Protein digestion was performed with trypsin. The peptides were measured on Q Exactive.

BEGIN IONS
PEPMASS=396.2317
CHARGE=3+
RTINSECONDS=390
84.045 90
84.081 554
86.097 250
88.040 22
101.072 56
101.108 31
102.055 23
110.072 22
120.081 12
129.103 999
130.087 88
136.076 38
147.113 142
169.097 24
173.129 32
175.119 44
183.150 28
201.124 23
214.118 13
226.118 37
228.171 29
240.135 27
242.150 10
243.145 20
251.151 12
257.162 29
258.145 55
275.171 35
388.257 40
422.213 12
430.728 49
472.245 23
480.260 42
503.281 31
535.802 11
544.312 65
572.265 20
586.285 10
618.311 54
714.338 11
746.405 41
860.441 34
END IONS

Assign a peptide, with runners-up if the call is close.
VKVNKDDIQK
Conf.: 0.99

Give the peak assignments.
{"y1": 147.113, "y2": 275.171, "y3": 388.257, "y4": 503.281, "y5": 618.311, "y6": 746.405, "y7": 860.441, "y7++": 430.728, "y8++": 480.260, "y9++": 544.312, "b2": 228.171, "y1-H2O": 129.103, "y1-NH3": 130.087, "y2-H2O": 257.162, "y2-NH3": 258.145, "y7-NH3++": 422.213, "y9-NH3++": 535.802, "immonium Q-NH3": 84.045, "immonium K-NH3": 84.081, "immonium L/I": 86.097, "immonium D": 88.040, "immonium Q": 101.072, "immonium K": 101.108}